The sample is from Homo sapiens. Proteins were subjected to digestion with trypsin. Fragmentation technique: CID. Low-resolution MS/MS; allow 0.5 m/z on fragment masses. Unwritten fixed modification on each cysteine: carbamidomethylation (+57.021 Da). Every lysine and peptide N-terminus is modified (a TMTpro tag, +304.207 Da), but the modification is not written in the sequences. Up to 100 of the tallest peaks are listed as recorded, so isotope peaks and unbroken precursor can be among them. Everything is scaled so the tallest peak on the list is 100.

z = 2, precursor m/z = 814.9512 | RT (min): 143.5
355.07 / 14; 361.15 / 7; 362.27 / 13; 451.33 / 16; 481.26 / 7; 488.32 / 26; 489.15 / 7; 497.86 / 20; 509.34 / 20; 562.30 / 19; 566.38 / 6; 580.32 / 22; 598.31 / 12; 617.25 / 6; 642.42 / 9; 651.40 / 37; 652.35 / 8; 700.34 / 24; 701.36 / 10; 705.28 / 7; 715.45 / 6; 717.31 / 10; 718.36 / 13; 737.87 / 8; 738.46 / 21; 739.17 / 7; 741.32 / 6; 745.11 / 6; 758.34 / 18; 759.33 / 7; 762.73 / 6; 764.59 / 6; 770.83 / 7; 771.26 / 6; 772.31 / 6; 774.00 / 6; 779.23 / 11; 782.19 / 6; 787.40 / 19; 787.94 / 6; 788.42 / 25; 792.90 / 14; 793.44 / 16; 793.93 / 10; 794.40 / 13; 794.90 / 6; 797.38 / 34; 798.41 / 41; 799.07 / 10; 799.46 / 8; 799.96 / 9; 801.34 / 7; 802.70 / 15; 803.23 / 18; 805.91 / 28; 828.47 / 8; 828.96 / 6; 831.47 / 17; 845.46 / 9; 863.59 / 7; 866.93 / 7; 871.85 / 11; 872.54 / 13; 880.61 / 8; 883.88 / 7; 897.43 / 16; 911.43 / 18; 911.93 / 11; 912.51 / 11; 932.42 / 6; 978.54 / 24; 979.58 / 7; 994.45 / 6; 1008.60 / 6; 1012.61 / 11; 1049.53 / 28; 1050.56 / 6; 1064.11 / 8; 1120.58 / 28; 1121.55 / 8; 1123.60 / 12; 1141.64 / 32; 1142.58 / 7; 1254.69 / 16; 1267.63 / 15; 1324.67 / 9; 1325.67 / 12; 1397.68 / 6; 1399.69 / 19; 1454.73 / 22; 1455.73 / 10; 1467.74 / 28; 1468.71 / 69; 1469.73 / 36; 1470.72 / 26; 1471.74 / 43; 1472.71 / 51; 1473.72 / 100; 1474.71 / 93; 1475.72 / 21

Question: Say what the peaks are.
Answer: 488.32 y4, 617.25 y5, 718.36 y6, 831.47 y7, 978.54 y8, 1049.53 y9, 1120.58 y10, 1267.63 y11, 362.27 b1, 509.34 b2, 580.32 b3, 651.40 b4, 798.41 b5, 911.43 b6, 1012.61 b7, 1141.64 b8, 1254.69 b9, 1325.67 b10, 1454.73 b11, 700.34 y6-H2O, 562.30 b3-H2O, 1123.60 b8-H2O, 481.26 a2, 805.91 parent-H2O^2, 489.15 y4 isotope, 652.35 b4 isotope, 979.58 y8 isotope, 1050.56 y9 isotope, 1121.55 y10 isotope, 1142.58 b8 isotope, 1455.73 b11 isotope

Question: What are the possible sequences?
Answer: GFAAFLTELAER
Certainty: secure, 99%
Runners-up: none in contention